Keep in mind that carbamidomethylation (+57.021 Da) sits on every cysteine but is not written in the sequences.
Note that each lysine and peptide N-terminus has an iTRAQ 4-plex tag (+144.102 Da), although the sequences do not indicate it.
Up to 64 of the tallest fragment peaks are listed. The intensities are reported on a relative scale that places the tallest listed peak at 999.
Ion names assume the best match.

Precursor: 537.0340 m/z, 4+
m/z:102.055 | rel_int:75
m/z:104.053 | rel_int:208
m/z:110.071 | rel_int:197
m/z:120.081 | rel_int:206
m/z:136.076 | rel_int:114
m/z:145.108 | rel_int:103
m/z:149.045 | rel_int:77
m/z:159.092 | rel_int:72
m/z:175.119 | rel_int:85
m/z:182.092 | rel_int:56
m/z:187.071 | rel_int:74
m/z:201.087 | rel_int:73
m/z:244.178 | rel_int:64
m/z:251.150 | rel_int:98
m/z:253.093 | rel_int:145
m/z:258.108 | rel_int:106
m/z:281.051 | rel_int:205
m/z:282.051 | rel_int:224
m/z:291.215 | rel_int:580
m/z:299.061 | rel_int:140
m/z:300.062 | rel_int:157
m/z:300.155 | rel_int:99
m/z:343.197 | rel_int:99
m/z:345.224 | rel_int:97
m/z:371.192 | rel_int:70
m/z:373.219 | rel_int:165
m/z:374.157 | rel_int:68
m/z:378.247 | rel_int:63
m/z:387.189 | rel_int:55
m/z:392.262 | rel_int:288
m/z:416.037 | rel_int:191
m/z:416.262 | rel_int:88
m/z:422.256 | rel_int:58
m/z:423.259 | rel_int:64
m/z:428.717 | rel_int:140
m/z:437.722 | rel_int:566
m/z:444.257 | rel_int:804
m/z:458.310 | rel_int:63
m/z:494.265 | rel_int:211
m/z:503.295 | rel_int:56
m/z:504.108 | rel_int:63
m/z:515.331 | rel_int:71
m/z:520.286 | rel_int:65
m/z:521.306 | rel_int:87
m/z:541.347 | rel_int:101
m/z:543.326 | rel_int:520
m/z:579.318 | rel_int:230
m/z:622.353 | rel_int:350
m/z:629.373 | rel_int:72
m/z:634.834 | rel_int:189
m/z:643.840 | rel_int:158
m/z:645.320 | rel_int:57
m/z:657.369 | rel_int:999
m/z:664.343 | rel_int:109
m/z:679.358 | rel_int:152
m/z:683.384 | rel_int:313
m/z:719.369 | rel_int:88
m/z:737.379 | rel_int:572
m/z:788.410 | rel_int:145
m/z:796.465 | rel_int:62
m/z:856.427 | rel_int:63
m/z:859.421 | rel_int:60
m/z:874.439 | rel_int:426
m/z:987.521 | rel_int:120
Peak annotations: y(1) (291.215), y(2) (392.262), y(3) (521.306), y(4) (622.353), y(5) (737.379), y(6) (874.439), y(6)(2+) (437.722), y(7) (987.521), y(7)(2+) (494.265), y(9)(2+) (579.318), y(10)(2+) (643.840), y(11)(2+) (679.358), b(1) (244.178), b(2) (373.219), b(3) (444.257), b(4) (543.326), b(5) (657.369), b(6) (788.410), y(3)-H2O (503.295), y(5)-H2O (719.369), y(6)-H2O (856.427), y(6)-H2O(2+) (428.717), y(10)-H2O(2+) (634.834), a(2) (345.224), a(3) (416.262), a(4) (515.331), a(5) (629.373), EG internal (187.071), EA internal (201.087), IH internal (251.150), HD internal (253.093), AEG internal (258.108), EAV internal (300.155), AEGI internal (371.192), imm. E (102.055), imm. M (104.053), imm. H (110.071), whole tag (145.108)
Leading candidate: VEAVNMAEGIIHDTETK
Estimated probability: 0.99
Not ruled out: nothing close
PTMs: only the fixed ones
Protein's organism: Mus musculus
Observed mass: 2144.107 Da

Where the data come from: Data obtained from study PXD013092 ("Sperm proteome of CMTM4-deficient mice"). The sample derives from Mus musculus. Recorded for this sample: material: sperm; itraq mix: Cmtm4 knockout and wild type. The digesting enzyme was trypsin. Instrument of acquisition: Q Exactive.